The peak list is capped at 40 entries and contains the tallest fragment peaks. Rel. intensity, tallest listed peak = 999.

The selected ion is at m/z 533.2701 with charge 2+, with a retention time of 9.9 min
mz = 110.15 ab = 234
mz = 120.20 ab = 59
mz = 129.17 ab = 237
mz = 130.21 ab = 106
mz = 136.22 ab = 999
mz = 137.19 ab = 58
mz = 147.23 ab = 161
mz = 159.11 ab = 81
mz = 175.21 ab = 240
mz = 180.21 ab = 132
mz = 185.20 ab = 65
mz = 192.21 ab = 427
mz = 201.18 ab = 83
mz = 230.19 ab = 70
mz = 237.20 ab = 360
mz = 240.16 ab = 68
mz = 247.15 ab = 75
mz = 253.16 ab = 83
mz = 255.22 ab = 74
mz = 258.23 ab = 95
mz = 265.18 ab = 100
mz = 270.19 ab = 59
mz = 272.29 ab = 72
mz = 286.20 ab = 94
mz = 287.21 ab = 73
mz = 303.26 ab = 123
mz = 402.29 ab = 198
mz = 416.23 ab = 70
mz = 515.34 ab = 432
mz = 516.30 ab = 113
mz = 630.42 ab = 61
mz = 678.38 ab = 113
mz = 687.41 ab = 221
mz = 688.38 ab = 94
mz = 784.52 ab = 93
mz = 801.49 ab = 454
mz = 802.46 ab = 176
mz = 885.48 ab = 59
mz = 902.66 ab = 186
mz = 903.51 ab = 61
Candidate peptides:
  YTNGDIVQR (firm)
Molecular formula: C45H72N14O16
Monoisotopic mass: 1064.5251 Da
Error: +0.5 ppm
Share of listed intensity explained: 49%
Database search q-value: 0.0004
Protein: Single-stranded DNA-binding protein, mitochondrial (LOC727210, A0A7M7MN42)
Location: 71-79
Measured neutral mass: 1064.526 Da
Order not fixed by the main ion series: none
Fragment assignments: [(175.21, "y1"), (237.20, "a2"), (247.15, "b2-18"), (258.23, "y4^2"), (265.18, "b2"), (286.20, "y2-17"), (303.26, "y2"), (402.29, "y3"), (515.34, "y4"), (516.30, "y4 isotope"), (630.42, "y5"), (687.41, "y6"), (688.38, "y6 isotope"), (784.52, "y7-17"), (801.49, "y7"), (802.46, "y7 isotope"), (885.48, "y8-17"), (902.66, "y8"), (903.51, "y8 isotope")]

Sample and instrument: Organism(s): Apis mellifera. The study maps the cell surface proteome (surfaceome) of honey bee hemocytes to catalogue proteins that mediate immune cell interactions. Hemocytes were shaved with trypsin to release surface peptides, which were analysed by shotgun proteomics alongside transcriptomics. The protein sample was treated with trypsin for digestion. These are HCD spectra acquired on Orbitrap Exploris 240. Low-resolution MS/MS; allow 0.5 m/z on fragment masses.